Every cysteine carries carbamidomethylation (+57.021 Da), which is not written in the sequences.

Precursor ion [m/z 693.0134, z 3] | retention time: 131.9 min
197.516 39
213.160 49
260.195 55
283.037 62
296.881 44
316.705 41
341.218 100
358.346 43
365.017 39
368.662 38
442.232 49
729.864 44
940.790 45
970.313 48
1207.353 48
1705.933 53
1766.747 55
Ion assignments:
- y2 +IK, 260.195
- b2 +IV, 213.160
- b3 +Q, 341.218
Top hit: IVQIPFCGGIQCEEWIK
Estimated probability: 60%

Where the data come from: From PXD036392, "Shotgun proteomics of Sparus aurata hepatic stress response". Sample species: Sparus aurata. The sample: material: liver; trial: net handling; time: 45 days. Protease used: trypsin. Run on Q Exactive.